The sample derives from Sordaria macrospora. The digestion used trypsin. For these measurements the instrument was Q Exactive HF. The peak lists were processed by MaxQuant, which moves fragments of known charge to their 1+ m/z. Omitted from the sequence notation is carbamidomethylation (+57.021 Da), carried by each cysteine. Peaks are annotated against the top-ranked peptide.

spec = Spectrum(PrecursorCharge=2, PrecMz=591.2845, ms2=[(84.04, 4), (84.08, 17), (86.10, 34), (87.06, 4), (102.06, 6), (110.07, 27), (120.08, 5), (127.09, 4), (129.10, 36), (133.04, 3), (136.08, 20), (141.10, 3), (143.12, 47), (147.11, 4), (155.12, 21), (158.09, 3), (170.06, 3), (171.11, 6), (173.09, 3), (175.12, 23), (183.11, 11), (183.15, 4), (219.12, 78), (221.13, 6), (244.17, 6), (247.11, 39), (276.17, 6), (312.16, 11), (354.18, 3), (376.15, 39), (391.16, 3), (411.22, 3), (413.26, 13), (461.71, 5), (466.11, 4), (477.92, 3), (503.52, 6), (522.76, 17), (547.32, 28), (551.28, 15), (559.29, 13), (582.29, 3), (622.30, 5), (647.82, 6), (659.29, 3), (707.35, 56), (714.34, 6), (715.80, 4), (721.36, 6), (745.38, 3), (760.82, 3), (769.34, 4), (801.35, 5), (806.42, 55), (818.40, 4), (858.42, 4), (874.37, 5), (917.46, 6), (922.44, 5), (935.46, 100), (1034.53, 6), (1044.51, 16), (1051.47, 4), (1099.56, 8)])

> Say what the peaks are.
y1 175.12, y2 276.17, y5 547.32, y6 707.35, y6++ 354.18, y7 806.42, y8 935.46, y9 1034.53, b2 247.11, b3 376.15, y1-NH3 158.09, y8-H2O 917.46, b2-CH4SO 183.11, b3-CH4SO 312.16, b4-CH4SO 411.22, a2 219.12, precursor-CH4SO++ 559.29, imm. E-H2O 84.04, imm. L/I 86.10, imm. E 102.06, imm. C(cam) 133.04

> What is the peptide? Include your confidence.
M[Oxidation]VEVCGTITR 0.99